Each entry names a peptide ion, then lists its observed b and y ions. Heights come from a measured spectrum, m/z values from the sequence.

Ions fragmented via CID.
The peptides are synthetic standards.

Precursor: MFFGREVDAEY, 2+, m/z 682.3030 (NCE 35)
• 279.1162; 8 b2
• 311.1237; 5 y2
• 320.1572; 1 b5^2
• 382.1609; 3 y3
• 384.6785; 1 b6^2
• 426.1846; 4 b3
• 434.2127; 1 b7^2
• 441.2036; 1 y7^2
• 469.7143; 1 y8^2
• 483.2061; 2 b4
• 491.7262; 4 b8^2
• 497.1878; 5 y4
• 527.2448; 13 b9^2
• 543.2485; 8 y9^2
• 591.7661; 100 b10^2
• 596.2562; 3 y5
• 616.7828; 2 y10^2
• 639.3072; 5 b5
• 725.2988; 1 y6
• 768.3497; 5 b6
• 867.4182; 30 b7
• 881.4000; 1 y7
• 938.4214; 8 y8
• 982.4451; 17 b8
• 1053.4822; 31 b9
• 1085.4899; 16 y9
• 1182.5248; 22 b10
• 1232.5582; 1 y10

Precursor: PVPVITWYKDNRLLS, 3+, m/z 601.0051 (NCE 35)
• 197.1284; 100 b2
• 219.1339; 14 y2
• 294.1812; 3 b3
• 332.2180; 7 y3
• 359.1981; 52 y6^2
• 393.2496; 6 b4
• 423.2456; 5 y7^2
• 488.3191; 32 y4
• 506.3337; 14 b5
• 602.3621; 1 y5
• 607.3813; 4 b6
• 648.3408; 15 y10^2
• 657.3481; 5 b11^2
• 704.8828; 77 y11^2
• 717.3890; 16 y6
• 735.3986; 8 b12^2
• 754.4170; 30 y12^2
• 845.4839; 15 y7
• 848.4827; 12 b14^2
• 852.4776; 32 y14^2
• 956.5240; 6 b8
• 1008.5472; 6 y8
• 1084.6190; 1 b9
• 1194.6266; 2 y9
• 1295.6743; 1 y10

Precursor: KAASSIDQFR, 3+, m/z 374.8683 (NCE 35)
• 136.0919; 1 b3^2
• 161.5973; 1 y2^2
• 175.1190; 5 y1
• 179.6079; 1 b4^2
• 200.1394; 1 b2
• 223.1239; 1 b5^2
• 225.6266; 7 y3^2
• 271.1765; 31 b3
• 279.6659; 37 b6^2
• 283.1401; 54 y4^2
• 322.1874; 17 y2
• 337.1794; 28 b7^2
• 339.6821; 14 y5^2
• 358.2085; 3 b4
• 383.1981; 2 y6^2
• 401.2087; 13 b8^2
• 426.7141; 1 y7^2
• 445.2405; 53 b5
• 450.2459; 26 y3
• 462.2327; 1 y8^2
• 474.7429; 3 b9^2
• 497.7513; 1 y9^2
• 558.3246; 30 b6
• 565.2729; 100 y4
• 673.3515; 4 b7
• 678.3569; 1 y5
• 765.3890; 1 y6
• 801.4101; 1 b8
• 852.4210; 1 y7

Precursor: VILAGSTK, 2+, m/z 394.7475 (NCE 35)
• 147.1128; 2 y1
• 213.1598; 38 b2
• 232.1292; 1 y5^2
• 248.1605; 1 y2
• 288.6712; 1 y6^2
• 326.2438; 10 b3
• 335.1925; 2 y3
• 345.2133; 1 y7^2
• 454.3024; 1 b5
• 463.2511; 12 y5
• 576.3351; 100 y6
• 642.3821; 1 b7
• 689.4192; 2 y7

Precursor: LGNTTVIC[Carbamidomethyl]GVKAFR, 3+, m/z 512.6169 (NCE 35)
• 171.1128; 10 b2
• 175.1190; 1 y1
• 197.1159; 1 y3^2
• 261.1634; 1 y4^2
• 285.1557; 7 b3
• 310.6976; 1 y5^2
• 322.1874; 1 y2
• 339.2083; 3 y6^2
• 386.2034; 11 b4
• 393.2245; 2 y3
• 419.2236; 9 y7^2
• 475.7657; 34 y8^2
• 487.2511; 5 b5
• 521.3195; 1 y4
• 525.2999; 50 y9^2
• 575.8237; 100 y10^2
• 586.3195; 3 b6
• 607.8317; 1 b12^2
• 620.3879; 1 y5
• 626.3475; 56 y11^2
• 677.4093; 2 y6
• 681.3659; 1 b13^2
• 683.3690; 91 y12^2
• 699.4036; 1 b7
• 711.8798; 85 y13^2
• 837.4399; 2 y7
• 859.4342; 1 b8
• 916.4557; 1 b9
• 950.5240; 1 y8
• 1015.5241; 1 b10
• 1049.5924; 1 y9
• 1150.6401; 1 y10

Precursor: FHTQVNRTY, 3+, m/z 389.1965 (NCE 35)
• 182.0812; 16 y1
• 193.5948; 1 b3^2
• 220.1186; 1 y3^2
• 257.6241; 9 b4^2
• 277.1401; 11 y4^2
• 283.1288; 13 y2
• 285.1346; 39 b2
• 307.1583; 27 b5^2
• 326.6743; 17 y5^2
• 364.1797; 10 b6^2
• 386.1823; 1 b3
• 439.2299; 19 y3
• 441.2274; 4 y7^2
• 442.2303; 25 b7^2
• 492.7541; 38 b8^2
• 509.7569; 1 y8^2
• 514.2408; 48 b4
• 553.2729; 100 y4
• 613.3093; 6 b5
• 652.3413; 8 y5
• 780.3999; 1 y6

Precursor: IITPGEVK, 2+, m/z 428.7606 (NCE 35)
• 147.1128; 1 y1
• 227.1754; 32 b2
• 246.1812; 3 y2
• 265.1526; 1 y5^2
• 315.6765; 2 y6^2
• 328.2231; 11 b3
• 372.2185; 1 y7^2
• 375.2238; 1 y3
• 432.2453; 1 y4
• 529.2980; 17 y5
• 611.3399; 2 b6
• 630.3457; 100 y6
• 710.4083; 1 b7
• 743.4298; 2 y7

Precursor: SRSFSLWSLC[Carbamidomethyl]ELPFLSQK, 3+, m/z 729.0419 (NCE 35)
• 238.1474; 1 y4^2
• 244.1404; 1 b2
• 275.1714; 3 y2
• 283.1401; 1 b5^2
• 331.1725; 1 b3
• 339.6821; 1 b6^2
• 360.2080; 14 y6^2
• 362.2034; 27 y3
• 416.7500; 7 y7^2
• 475.2875; 7 y4
• 476.2378; 3 b8^2
• 478.2408; 2 b4
• 481.2713; 1 y8^2
• 532.7798; 4 b9^2
• 561.2866; 11 y9^2
• 565.2729; 2 b5
• 617.8287; 6 y10^2
• 622.3559; 7 y5
• 661.3447; 7 y11^2
• 677.3165; 20 b11^2
• 678.3569; 13 b6
• 719.4086; 100 y6
• 754.3843; 4 y12^2
• 782.3848; 3 b13^2
• 832.4927; 21 y7
• 854.4424; 1 y14^2
• 855.9191; 5 b14^2
• 864.4363; 10 b7
• 912.4611; 59 b15^2
• 927.9766; 1 y15^2
• 951.4683; 6 b8
• 955.9771; 10 b16^2
• 961.5353; 15 y8
• 971.4926; 2 y16^2
• 1020.0064; 14 b17^2
• 1064.5524; 5 b9
• 1121.5659; 16 y9
• 1224.5830; 2 b10
• 1234.6500; 1 y10
• 1321.6820; 2 y11
• 1353.6256; 2 b11
• 1466.7097; 3 b12

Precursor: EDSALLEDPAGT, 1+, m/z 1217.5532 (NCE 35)
• 345.1768; 4 y4
• 403.1460; 1 b4
• 460.2038; 13 y5
• 516.2300; 12 b5
• 589.2464; 11 y6
• 629.3141; 29 b6
• 702.3304; 23 y7
• 758.3567; 32 b7
• 815.4146; 19 y8
• 873.3836; 100 b8
• 886.4517; 6 y9
• 970.4364; 3 b9
• 973.4836; 6 y10
• 1041.4735; 38 b10
• 1098.4950; 56 b11